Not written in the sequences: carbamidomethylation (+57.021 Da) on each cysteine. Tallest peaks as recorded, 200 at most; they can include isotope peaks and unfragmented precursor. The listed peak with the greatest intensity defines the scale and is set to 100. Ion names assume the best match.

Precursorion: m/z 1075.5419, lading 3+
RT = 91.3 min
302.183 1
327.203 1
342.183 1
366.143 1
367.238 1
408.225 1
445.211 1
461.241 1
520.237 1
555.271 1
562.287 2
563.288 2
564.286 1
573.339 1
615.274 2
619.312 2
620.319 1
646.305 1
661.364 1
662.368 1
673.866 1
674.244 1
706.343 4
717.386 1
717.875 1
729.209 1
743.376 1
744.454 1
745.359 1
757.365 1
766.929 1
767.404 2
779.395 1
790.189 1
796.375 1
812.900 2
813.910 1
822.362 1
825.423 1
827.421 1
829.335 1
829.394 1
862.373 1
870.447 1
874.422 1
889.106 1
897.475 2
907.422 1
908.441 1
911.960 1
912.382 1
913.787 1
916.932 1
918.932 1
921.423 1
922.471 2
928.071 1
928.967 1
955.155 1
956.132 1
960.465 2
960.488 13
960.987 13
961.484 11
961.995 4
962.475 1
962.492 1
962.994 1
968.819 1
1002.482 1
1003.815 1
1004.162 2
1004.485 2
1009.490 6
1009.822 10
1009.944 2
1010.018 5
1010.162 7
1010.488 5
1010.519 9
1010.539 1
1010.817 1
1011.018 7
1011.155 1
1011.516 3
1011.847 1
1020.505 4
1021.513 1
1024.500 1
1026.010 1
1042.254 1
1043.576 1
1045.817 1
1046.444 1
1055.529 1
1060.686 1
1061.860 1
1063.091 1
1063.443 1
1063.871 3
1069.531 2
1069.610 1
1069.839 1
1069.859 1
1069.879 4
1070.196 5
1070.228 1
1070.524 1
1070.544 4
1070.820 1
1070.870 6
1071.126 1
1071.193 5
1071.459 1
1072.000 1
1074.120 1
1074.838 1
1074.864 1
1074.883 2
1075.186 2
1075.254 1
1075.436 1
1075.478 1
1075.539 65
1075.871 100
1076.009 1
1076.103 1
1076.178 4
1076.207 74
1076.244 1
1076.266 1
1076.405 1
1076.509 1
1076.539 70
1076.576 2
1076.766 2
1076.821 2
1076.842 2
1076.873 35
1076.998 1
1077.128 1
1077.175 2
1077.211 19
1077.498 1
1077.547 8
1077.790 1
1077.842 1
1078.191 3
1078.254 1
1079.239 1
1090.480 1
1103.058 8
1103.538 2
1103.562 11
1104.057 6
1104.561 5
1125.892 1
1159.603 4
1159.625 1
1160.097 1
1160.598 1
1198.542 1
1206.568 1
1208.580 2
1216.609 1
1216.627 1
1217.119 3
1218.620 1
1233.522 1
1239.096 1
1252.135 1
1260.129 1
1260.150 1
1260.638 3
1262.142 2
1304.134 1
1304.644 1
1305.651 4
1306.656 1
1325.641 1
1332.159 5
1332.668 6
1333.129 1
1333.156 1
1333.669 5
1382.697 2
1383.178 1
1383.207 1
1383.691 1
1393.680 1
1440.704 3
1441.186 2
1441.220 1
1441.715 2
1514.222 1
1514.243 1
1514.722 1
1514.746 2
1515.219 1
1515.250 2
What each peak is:
897.475: y7
563.288: y9^2+
743.376: y12^2+
1010.018: y17^2+
1103.058: y18^2+
1159.603: y19^2+
1216.627: y20^2+
1260.129: y21^2+
1332.159: y23^2+
1382.697: y24^2+
1009.490: y26^3+
461.241: b4
562.287: b5
619.312: b6
706.343: b7
907.422: b9
1020.505: b10
1206.568: b11
870.447: b16^2+
1002.482: b10-H2O
1069.531: prec-H2O^3+
1069.879: prec-NH3^3+
1075.539: prec^3+
620.319: b6 iso1
1009.822: y26^3+ iso1
1010.162: y26^3+ iso2
1010.488: y26^3+ iso3
1010.519: y17^2+ iso1
1011.018: y17^2+ iso2
1011.516: y17^2+ iso3
1021.513: b10 iso1
1069.859: prec-H2O^3+ iso1
1075.871: prec^3+ iso1
1103.562: y18^2+ iso1
1104.057: y18^2+ iso2
1104.561: y18^2+ iso3
1160.097: y19^2+ iso1
1160.598: y19^2+ iso2
1260.638: y21^2+ iso1
1332.668: y23^2+ iso1
1383.207: y24^2+ iso1
Top candidate: VVFDTGSSNLWIPSVHCSLLDIACQLHR, 90%
Chemical formula: C142H222N40O42S2
Error: +4.1 ppm
Matched intensity: 40%
Backbone bonds with an ion: 12 of 27
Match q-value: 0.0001
Protein: Cathepsin D (KXQ929_LOCUS48156, A0A820L1E2)
Location: 62-89
Observed mass: 3223.604 Da

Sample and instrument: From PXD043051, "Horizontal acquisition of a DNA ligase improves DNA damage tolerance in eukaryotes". The biological source of the sample is Adineta vaga. Sample conditions: material: whole animal soluble protein extract. Cleavage enzyme: trypsin. Instrument = timsTOF Pro.